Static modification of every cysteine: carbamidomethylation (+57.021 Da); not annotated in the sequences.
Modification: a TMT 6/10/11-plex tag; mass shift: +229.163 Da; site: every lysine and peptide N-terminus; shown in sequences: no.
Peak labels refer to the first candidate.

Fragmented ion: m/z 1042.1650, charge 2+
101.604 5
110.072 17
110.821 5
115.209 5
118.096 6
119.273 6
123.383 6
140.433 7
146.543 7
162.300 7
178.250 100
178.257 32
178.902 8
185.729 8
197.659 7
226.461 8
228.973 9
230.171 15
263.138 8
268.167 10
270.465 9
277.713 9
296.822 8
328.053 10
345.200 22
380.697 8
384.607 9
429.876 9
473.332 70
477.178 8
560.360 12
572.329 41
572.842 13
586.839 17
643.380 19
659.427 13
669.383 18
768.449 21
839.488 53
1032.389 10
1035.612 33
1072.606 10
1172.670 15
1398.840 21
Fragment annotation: H immonium 110.072 | tag ion 230.171 | int(PVA) 268.167 | b1+ 345.200 | y2+ 473.332 | int(PVHLL) 560.360 | b3+ 572.329 | b9++ 586.839 | b10++ 643.380 | int(PVHLLV) 659.427 | b4+ 669.383 | b5+ 768.449 | b6+ 839.488 | b8+ 1035.612 | b9+ 1172.670 | b11+ 1398.840
Shortlist:
1. DINPVAPVHLLVIPK (prob. 0.99)
Modified residues: only the fixed ones
Molecular formula: C93[13C]8H169N21[15N]2O23
Calculated monoisotopic mass: 2082.2971 Da
Error: +8.8 ppm
Cleavages seen: 10 of 14
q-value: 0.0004
Taxon: Desulfitobacterium hafniense
Precursor neutral mass: 2082.315 Da
Stretches of unproven order: I2-N3, P7-V8, V12-I13, P14-K15

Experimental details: Sample species: Desulfitobacterium hafniense DCB-2. Experimental condition: strain: DCB-2; material: cells; extract: OFF-Gel peptide fraction; fraction: 09. Peptides were generated by digestion with trypsin. The spectra come from Orbitrap Fusion Lumos, and fragmentation was by HCD.